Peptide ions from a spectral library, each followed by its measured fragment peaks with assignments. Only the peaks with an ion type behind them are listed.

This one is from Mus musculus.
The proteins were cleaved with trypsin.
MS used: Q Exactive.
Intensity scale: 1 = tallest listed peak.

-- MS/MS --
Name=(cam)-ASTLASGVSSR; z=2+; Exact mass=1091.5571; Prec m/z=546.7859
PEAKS
964.506, 0.07 y10
877.471, 0.29 y9
776.424, 0.26 y8
663.341, 0.69 y7
592.304, 0.80 y6
505.272, 0.35 y5
448.250, 0.07 y4
430.232, 0.04 b4
412.218, 0.12 b4-H2O
349.183, 0.21 y3
332.156, 0.08 y3-NH3
317.145, 0.06 b3
299.134, 0.24 b3-H2O
272.159, 0.06 LAS internal
216.097, 0.22 b2
215.138, 0.13 TL internal
198.090, 0.19 b2-H2O
197.128, 0.12 TL-H2O internal
189.087, 0.08 ST internal
188.106, 0.17 a2
175.119, 0.20 y1
171.076, 0.46 ST-H2O internal
161.092, 0.07 ST-CO internal
159.076, 0.07 AS internal
158.092, 0.05 y1-NH3
101.072, 1.00 a1
86.097, 0.36 immonium L/I
Confidence: 85%